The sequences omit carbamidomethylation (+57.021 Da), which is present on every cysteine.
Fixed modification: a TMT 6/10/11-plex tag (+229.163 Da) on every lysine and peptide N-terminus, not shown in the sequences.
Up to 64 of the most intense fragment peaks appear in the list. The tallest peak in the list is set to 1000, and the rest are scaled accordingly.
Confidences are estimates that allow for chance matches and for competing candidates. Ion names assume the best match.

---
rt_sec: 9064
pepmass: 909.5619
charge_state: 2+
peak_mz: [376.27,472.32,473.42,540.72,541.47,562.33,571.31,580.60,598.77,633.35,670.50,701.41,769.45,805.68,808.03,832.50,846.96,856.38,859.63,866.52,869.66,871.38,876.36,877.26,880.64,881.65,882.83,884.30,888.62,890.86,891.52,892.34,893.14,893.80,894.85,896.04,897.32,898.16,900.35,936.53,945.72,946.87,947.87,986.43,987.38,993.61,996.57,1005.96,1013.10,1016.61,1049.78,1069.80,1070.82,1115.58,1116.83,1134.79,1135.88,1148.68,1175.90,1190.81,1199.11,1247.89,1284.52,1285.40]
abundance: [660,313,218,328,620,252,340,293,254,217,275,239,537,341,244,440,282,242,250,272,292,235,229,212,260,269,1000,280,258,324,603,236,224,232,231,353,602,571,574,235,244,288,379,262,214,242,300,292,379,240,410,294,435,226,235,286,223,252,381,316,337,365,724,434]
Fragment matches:
m/z 376.27: y1 +K
m/z 580.60: y3 +FG
m/z 936.53: y6 +NEL
m/z 1049.78: y7 +L
m/z 1148.68: y8 +V
m/z 1247.89: y9 +V
m/z 472.32: b2 +EL
m/z 571.31: b3 +V
m/z 670.50: b4 +V
m/z 769.45: b5 +V
m/z 996.57: b7 +LN
m/z 562.33: y3-H2O
m/z 900.35: p-H2O²⁺
Putative peptide: ELVVVLNELFGK
Reliability: 99%
Not ruled out: none
Formula: C80[13C]8H146N16[15N]2O22
Calculated mass: 1817.1068 Da
Error: +1.3 ppm
Explained intensity: 22%
Bond coverage: 8 of 11
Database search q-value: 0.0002
Protein match: Adenylate cyclase type 7 (ADCY7, P51828)
Position in protein: 299-310
Species: Homo sapiens
Precursor neutral mass: 1817.109 Da
Residues the ladder does not order: E1-L2, E8-L9, F10-G11

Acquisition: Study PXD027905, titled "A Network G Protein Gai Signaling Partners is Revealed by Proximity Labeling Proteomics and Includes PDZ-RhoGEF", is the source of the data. The biological source of the sample is Homo sapiens. Enzymatic digestion was performed using trypsin. Acquisition: CID on Orbitrap Fusion. Low-resolution MS/MS; allow 0.5 m/z on fragment masses.